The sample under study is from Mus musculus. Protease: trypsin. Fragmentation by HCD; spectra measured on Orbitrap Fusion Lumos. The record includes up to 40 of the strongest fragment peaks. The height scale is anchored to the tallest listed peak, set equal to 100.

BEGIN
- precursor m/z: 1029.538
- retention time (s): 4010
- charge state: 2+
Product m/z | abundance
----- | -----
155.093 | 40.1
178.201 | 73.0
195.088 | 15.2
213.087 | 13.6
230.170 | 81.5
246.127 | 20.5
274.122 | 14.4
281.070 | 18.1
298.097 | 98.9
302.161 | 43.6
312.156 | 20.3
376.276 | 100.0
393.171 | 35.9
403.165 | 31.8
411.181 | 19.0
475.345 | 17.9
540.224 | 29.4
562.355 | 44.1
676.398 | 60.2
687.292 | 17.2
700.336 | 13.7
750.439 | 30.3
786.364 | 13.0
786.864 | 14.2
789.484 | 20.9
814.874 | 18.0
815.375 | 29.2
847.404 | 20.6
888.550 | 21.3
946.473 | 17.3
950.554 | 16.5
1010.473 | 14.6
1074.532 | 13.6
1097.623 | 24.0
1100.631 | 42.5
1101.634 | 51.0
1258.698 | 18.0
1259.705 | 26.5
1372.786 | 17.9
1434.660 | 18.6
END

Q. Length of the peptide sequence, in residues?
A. The peptide has 15 residues.

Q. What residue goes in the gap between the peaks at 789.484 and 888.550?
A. The observed gap, 99.066, agrees with the residue mass of valine (V), 99.068.

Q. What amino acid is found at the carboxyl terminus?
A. Lysine [K].

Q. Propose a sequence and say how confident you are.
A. HC(+57.02)LEFLGTPDVINWK(+229.16)
Posterior probability: 0.99

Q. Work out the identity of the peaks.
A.
376.276  y1
562.355  y2
676.398  y3
789.484  y4
888.550  y5
1100.631  y7
1258.698  y9
298.097  b2
411.181  b3
540.224  b4
687.292  b5
393.171  b3-H2O
213.087  internal PD
246.127  internal C(+57.02)L-CO
274.122  internal C(+57.02)L
312.156  internal PDV
403.165  internal C(+57.02)LE
230.170  tag ion
1101.634  y7 M+1
1259.705  y9 M+1

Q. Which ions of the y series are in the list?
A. y1, y2, y3, y4, y5, y7 and y9.

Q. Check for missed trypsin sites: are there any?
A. No site was missed.